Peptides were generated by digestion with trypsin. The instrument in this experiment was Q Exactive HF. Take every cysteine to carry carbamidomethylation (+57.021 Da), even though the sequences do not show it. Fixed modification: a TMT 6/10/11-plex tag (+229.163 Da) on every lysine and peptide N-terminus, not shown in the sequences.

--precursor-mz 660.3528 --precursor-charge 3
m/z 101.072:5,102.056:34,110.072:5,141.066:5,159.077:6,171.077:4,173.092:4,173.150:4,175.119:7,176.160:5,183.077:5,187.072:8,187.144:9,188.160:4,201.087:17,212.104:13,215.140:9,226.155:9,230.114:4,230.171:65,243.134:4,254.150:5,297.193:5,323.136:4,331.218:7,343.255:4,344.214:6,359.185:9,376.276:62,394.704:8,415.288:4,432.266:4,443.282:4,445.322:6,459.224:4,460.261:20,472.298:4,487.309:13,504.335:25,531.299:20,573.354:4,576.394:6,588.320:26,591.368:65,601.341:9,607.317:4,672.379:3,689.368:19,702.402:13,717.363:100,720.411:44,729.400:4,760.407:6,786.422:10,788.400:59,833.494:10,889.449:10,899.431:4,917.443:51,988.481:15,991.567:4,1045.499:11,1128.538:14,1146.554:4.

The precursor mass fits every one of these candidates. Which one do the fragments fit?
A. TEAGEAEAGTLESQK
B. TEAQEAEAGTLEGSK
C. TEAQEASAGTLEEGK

A

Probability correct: 99%
Peak assignments:
m/z 101.072: Q immonium
m/z 102.056: E immonium
m/z 141.066: GT-H2O internal
m/z 159.077: GT internal
m/z 173.092: EA-CO internal
m/z 183.077: EA-H2O internal
m/z 187.072: GE internal
m/z 187.144: TL-CO internal
m/z 201.087: EA internal
m/z 212.104: AGT-H2O internal
m/z 215.140: TL internal
m/z 230.114: AGT internal
m/z 230.171: whole tag
m/z 243.134: LE internal
m/z 331.218: b(1)
m/z 376.276: y(1)
m/z 432.266: a(2)
m/z 460.261: b(2)
m/z 487.309: y(2)-NH3
m/z 504.335: y(2)
m/z 531.299: b(3)
m/z 573.354: y(3)-H2O
m/z 588.320: b(4)
m/z 591.368: y(3)
m/z 689.368: a(5)
m/z 702.402: y(4)-H2O
m/z 717.363: b(5)
m/z 720.411: y(4)
m/z 760.407: a(6)
m/z 788.400: b(6)
m/z 833.494: y(5)
m/z 889.449: a(7)
m/z 899.431: b(7)-H2O
m/z 917.443: b(7)
m/z 988.481: b(8)
m/z 991.567: y(7)
m/z 1045.499: b(9)
m/z 1128.538: b(10)-H2O
m/z 1146.554: b(10)